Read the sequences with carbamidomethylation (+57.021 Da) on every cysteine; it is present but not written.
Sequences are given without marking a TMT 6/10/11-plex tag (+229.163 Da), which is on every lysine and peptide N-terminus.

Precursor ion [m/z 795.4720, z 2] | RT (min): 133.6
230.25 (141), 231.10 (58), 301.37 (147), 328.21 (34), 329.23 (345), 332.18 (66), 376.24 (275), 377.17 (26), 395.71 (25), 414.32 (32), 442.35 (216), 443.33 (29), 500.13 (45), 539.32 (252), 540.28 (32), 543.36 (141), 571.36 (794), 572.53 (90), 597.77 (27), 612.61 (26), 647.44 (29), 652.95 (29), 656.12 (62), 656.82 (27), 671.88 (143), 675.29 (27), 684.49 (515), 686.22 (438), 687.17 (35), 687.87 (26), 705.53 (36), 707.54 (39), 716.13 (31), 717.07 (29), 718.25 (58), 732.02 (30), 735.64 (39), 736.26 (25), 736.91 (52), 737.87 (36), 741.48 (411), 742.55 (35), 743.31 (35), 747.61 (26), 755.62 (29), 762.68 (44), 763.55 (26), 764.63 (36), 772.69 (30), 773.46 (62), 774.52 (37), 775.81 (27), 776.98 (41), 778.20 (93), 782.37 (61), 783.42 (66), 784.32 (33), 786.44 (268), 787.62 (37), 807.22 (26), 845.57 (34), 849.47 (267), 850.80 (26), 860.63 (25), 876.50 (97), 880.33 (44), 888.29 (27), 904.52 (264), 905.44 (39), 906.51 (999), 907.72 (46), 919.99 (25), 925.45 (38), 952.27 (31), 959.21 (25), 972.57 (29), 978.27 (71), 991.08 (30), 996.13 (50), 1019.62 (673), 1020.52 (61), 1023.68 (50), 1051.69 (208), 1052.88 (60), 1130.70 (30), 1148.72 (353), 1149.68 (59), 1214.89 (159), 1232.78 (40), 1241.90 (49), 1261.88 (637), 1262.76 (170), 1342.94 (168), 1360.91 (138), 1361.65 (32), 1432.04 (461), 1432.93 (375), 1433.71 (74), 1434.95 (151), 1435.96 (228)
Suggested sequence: VLELGYFYK (prob. 0.99)
Modifications: only the fixed ones
Formula: C73[13C]8H122N12[15N]2O18
Calculated monoisotopic mass: 1588.9271 Da
Precursor mass error: +1.5 ppm
Share of listed intensity explained: 65%
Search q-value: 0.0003
Source protein: UDP-N-acetylglucosamine--dolichyl-phosphate N-acetylglucosaminephosphotransferase (PAPYR_813, A0ABQ8UUJ2)
Residues the ladder does not order: none
Peak annotations: {"y5": 906.51, "b3": 571.36, "y6": 1019.62, "y8": 1261.88, "b4": 684.49, "y3": 686.22, "b5": 741.48, "y7": 1148.72, "b1": 329.23, "y1": 376.24, "p-H2O++": 786.44, "y4": 849.47, "b6": 904.52, "y2": 539.32, "b2": 442.35, "b7": 1051.69, "y8 iso1": 1262.76, "a1": 301.37, "a3": 543.36, "a6": 876.50, "b3 iso1": 572.53, "y6 iso1": 1020.52, "b7 iso1": 1052.88, "y7 iso1": 1149.68, "b6 iso1": 905.44, "b5 iso1": 742.55, "y3 iso1": 687.17, "y2 iso1": 540.28, "a2": 414.32, "y7-H2O": 1130.70, "b2 iso1": 443.33, "y1 iso1": 377.17}

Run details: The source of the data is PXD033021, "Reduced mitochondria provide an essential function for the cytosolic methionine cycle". Sampled organism(s): Paratrimastix pyriformis. Sample details: material: cells; tmt channels: differential centrifugation subcellular fractions (LOPIT). The sample was digested using trypsin. Spectra were acquired by CID fragmentation; the instrument was Orbitrap Fusion. Fragment tolerance: 0.5 m/z.